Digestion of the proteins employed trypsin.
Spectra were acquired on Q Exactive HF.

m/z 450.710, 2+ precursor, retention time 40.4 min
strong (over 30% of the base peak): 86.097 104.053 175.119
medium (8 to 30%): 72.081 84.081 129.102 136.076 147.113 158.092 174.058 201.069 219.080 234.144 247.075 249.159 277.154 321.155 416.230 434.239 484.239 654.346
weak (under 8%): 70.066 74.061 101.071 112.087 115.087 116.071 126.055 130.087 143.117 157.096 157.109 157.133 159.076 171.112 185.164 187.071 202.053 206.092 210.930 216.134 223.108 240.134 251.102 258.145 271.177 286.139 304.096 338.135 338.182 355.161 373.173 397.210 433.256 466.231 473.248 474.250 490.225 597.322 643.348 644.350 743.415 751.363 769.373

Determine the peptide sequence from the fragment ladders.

The precursor, m/z 450.710 with charge state 2+, has neutral mass 899.405 Da.

y ladder, starting at 19.018 for water plus a proton, read from the C-terminus:
y1 147.113: +128.095 = K
y2 234.144: +87.031 = S
y3 397.210: +163.066 = Y
y4 484.239: +87.029 = S
y5 597.322: +113.083 = L/I
y6 654.346: +57.024 = G
y7 769.373: +115.027 = tentatively D
What is left from the last y ion to MH+: 131.04 = M

Starting from a proton (1.007), the b series reads from the N-terminus:
b2 247.075: +246.068 = a mass that would fit D + M
b3 304.096: +57.021 = G

So far the sequence reads M[115.027]GLSYSK, with masses in place of the unread parts. L stands for leucine or isoleucine, which have the same mass.

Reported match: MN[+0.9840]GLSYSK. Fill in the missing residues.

115.027 = N[+0.9840] (calculated 115.027)
Calculated mass 899.406 Da; observed 899.405 Da.

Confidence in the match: 99%
Assigned peaks: {"imm. K-NH3": 84.081, "imm. L/I": 86.097, "imm. M": 104.053, "y1-H2O+": 129.102, "y1-NH3+": 130.087, "imm. Y": 136.076, "y1+": 147.113, "y2-H2O+": 216.134, "a2+": 219.080, "y2+": 234.144, "GLS-H2O internal": 240.134, "b2+": 247.075, "GLS internal": 258.145, "N[+0.9840]GL internal": 286.139, "b3+": 304.096, "SYS internal": 338.135, "N[+0.9840]GLS internal": 373.173, "y3+": 397.210, "y4-H2O+": 466.231, "y4+": 484.239, "y5+": 597.322, "y6+": 654.346, "y7-H2O+": 751.363, "y7+": 769.373}